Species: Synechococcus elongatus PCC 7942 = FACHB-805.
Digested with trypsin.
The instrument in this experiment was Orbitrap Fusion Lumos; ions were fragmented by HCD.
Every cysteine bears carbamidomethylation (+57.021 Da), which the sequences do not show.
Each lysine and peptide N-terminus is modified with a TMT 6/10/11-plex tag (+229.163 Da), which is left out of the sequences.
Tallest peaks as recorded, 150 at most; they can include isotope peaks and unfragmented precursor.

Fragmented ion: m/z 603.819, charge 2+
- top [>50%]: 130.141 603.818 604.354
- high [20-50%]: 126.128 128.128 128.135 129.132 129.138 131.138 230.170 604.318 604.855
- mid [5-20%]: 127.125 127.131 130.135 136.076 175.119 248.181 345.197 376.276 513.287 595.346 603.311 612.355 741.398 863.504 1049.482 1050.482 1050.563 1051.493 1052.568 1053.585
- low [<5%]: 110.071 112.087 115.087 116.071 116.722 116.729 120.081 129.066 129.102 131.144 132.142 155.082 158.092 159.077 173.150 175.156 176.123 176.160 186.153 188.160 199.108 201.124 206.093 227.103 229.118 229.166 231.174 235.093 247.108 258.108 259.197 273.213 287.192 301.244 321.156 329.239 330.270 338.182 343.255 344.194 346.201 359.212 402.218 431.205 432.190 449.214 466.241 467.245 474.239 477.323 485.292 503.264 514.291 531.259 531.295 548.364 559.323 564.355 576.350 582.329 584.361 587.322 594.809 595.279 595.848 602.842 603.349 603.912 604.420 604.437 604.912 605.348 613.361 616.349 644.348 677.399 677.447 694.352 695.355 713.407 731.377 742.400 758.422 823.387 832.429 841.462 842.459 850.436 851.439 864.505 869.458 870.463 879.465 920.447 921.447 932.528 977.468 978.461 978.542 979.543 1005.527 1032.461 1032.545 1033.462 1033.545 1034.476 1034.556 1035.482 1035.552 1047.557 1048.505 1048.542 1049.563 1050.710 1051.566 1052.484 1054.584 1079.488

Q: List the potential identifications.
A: {"GPEVEQYR": "99%"}

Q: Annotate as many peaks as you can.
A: 112.087 (immonium R-NH3); 126.128 (reporter); 127.125 (reporter); 127.131 (reporter); 128.128 (reporter); 128.135 (reporter); 129.132 (reporter); 129.138 (reporter); 130.135 (reporter); 130.141 (reporter); 131.138 (reporter); 131.144 (reporter); 132.142 (reporter isotope); 136.076 (immonium Y); 158.092 (y1-NH3); 175.119 (y1); 176.123 (y1 isotope); 230.170 (whole tag); 231.174 (whole tag isotope); 259.197 (a1); 287.192 (b1); 321.156 (y2-NH3); 338.182 (y2); 449.214 (y3-NH3); 466.241 (y3); 467.245 (y3 isotope); 485.292 (a3); 513.287 (b3); 514.291 (b3 isotope); 584.361 (a4); 594.809 (prec-H2O^2+); 595.279 (y4); 603.818 (prec^2+); 604.318 (prec^2+ isotope); 612.355 (b4); 613.361 (b4 isotope); 694.352 (y5); 695.355 (y5 isotope); 713.407 (a5); 741.398 (b5); 742.400 (b5 isotope); 823.387 (y6); 841.462 (a6); 842.459 (a6 isotope); 869.458 (b6); 870.463 (b6 isotope); 920.447 (y7); 921.447 (y7 isotope)

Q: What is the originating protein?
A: Carboxysome shell protein CcmK4 (ccmK4, Q31RK2), residues 95 to 102.

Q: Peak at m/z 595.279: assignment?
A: It is y4 at m/z 595.279: the last 4 residues (EQYR), charge 1+.